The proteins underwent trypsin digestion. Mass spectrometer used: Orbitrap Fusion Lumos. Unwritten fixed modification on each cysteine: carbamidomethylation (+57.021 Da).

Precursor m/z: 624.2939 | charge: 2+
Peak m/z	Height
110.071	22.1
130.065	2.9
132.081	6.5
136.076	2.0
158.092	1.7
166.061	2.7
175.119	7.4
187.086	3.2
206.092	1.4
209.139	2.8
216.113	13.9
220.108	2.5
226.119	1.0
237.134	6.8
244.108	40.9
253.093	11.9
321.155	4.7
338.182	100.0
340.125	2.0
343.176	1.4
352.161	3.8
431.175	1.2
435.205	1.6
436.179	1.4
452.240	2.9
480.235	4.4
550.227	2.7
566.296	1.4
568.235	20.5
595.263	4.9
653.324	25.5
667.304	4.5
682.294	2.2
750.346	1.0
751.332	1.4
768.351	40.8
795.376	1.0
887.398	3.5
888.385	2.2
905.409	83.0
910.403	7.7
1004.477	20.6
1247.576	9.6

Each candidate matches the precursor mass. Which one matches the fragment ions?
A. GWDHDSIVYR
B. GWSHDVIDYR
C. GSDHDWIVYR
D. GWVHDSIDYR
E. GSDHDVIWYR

Candidate D: GWVHDSIDYR. Matched b and y ions per candidate: 5 for A, 8 for B, 3 for C, 14 for D and 3 for E.

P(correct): 99%
Fragment ions: {"imm H": 110.071, "imm Y": 136.076, "y1-NH3": 158.092, "y1": 175.119, "int VH-CO": 209.139, "a2": 216.113, "int VH": 237.134, "b2": 244.108, "int HD": 253.093, "y2-NH3": 321.155, "y2": 338.182, "int HDS": 340.125, "b3": 343.176, "int VHD": 352.161, "int DSID": 431.175, "y3-NH3": 436.179, "a4": 452.240, "b4": 480.235, "y4": 566.296, "b5": 595.263, "y5": 653.324, "b6": 682.294, "y6-H2O": 750.346, "y6": 768.351, "b7": 795.376, "y7-H2O": 887.398, "y7-NH3": 888.385, "y7": 905.409, "b8": 910.403, "y8": 1004.477, "precursor": 1247.576}